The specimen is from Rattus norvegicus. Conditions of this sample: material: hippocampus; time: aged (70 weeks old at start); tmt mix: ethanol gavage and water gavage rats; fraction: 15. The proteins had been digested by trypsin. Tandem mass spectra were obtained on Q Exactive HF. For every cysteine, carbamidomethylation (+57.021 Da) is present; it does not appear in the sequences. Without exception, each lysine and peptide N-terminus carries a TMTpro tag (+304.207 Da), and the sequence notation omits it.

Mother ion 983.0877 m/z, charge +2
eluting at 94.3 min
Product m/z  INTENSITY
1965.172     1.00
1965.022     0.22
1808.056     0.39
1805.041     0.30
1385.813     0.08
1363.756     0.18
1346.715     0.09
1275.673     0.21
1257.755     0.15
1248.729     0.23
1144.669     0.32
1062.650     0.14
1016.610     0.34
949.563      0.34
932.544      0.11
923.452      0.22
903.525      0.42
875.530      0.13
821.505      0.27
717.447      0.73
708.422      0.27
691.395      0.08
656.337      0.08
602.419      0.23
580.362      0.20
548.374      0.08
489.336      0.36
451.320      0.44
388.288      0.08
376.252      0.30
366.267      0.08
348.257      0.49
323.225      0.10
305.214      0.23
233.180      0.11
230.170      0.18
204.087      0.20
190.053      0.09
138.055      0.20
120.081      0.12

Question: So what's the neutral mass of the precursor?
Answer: 1964.161 Da; that is (m/z − 1.00728) times 2.

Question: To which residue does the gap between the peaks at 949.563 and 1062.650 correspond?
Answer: Gap of 113.087 observed, consistent with residue mass 113.084 for leucine or isoleucine (L/I).

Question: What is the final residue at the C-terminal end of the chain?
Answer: Residue: lysine (K).

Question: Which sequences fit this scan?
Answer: ALIDWIQLQEK - confident

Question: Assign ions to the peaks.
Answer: intact tag at 305.214 | a1 at 348.257 | b1 at 376.252 | y1 at 451.320 | b2 at 489.336 | y2 at 580.362 | b3 at 602.419 | y3-NH3 at 691.395 | y3 at 708.422 | b4 at 717.447 | y4 at 821.505 | a5 at 875.530 | b5 at 903.525 | y5-NH3 at 932.544 | y5 at 949.563 | b6 at 1016.610 | y6 at 1062.650 | b7 at 1144.669 | y7 at 1248.729 | b8 at 1257.755 | y8 at 1363.756 | b9 at 1385.813 | parent at 1965.172

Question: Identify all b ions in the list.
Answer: b1, b2, b3, b4, b5, b6, b7, b8 and b9.

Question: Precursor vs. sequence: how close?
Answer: Error in ppm: +0.8 (calculated m/z 983.0869).